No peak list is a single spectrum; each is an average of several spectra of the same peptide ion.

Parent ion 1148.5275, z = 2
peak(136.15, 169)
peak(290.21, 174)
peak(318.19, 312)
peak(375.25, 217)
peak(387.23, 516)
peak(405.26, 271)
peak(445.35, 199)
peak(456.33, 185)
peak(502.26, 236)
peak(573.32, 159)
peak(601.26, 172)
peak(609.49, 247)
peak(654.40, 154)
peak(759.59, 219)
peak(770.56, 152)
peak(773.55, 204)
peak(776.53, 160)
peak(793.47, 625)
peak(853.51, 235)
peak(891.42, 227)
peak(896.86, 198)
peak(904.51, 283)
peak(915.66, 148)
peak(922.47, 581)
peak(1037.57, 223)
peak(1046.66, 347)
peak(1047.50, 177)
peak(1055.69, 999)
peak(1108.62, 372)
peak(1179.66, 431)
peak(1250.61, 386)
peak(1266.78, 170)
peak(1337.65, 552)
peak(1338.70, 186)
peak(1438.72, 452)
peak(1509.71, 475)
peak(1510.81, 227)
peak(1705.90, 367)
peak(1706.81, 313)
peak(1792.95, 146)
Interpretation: DAPGYSPVATSAAADEPSPHGNGK
Assignment confidence: high
Also possible: none close
PTMs: none
Formula: C97H146N28O37
Backbone bonds with an ion: 15 of 23
Annotation: immonium Y 136.15, y3 318.19, y4 375.25, b6-H2O 573.32, y6 609.49, y8-NH3 776.53, y8 793.47, y18 2+ 853.51, y19 2+ 896.86, y9-H2O 904.51, y9 922.47, y10 1037.57, b11 1046.66, b11 iso1 1047.50, y22 2+ 1055.69, y11 1108.62, y12 1179.66, y13 1250.61, y14 1337.65, y14 iso1 1338.70, y15 1438.72, y16 1509.71, y16 iso1 1510.81, y18 1705.90, y18 iso1 1706.81, y19 1792.95

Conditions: Species of origin: Zea mays. The data were collected using HCD fragmentation. The fragment scans are low resolution (about ±0.5 m/z).